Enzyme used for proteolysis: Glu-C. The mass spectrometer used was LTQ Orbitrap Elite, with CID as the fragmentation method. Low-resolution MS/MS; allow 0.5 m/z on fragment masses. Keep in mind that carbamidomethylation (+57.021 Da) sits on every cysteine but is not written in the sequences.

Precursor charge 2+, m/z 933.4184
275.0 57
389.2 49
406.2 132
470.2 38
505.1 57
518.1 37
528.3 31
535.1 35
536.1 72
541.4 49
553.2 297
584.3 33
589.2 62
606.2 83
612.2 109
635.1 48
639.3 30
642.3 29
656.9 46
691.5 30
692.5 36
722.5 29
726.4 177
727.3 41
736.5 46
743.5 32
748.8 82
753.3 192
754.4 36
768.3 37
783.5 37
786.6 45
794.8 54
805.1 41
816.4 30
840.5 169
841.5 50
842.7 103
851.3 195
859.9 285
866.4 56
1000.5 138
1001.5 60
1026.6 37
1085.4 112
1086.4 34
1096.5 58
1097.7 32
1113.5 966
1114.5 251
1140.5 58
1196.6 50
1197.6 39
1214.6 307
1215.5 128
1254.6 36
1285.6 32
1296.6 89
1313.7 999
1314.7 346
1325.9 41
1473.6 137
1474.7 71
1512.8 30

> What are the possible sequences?
VVRDAANNCITVCNME
How sure: 99%

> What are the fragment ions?
470.2 b4
535.1 y4-H2O
536.1 y4-NH3
541.4 b5
553.2 y4
584.3 a6
612.2 b6
635.1 y5-NH3
726.4 b7
727.3 b7 13C
753.3 y6
754.4 y6 13C
840.5 b8
841.5 b8 13C
859.9 b15++
866.4 y7
1000.5 b9
1001.5 b9 13C
1096.5 b10-NH3
1113.5 b10
1114.5 b10 13C
1140.5 y9
1196.6 b11-H2O
1214.6 b11
1215.5 b11 13C
1254.6 y10
1296.6 b12-NH3
1313.7 b12
1314.7 b12 13C
1473.6 b13
1474.7 b13 13C

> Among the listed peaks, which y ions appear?
y4, y6, y7, y9 and y10.

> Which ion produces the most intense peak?
That's b12 at m/z 1313.7, in other words the first 12 residues (VVRDAANNCITV), charge 1+.

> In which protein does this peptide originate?
Carbamoyl phosphate synthase arginine-specific large chain, mitochondrial (arg4, O94313), residues 297 to 312.

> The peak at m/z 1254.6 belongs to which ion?
m/z 1254.6 is identified as y10, representing the last 10 residues (NNCITVCNME), charge 1+.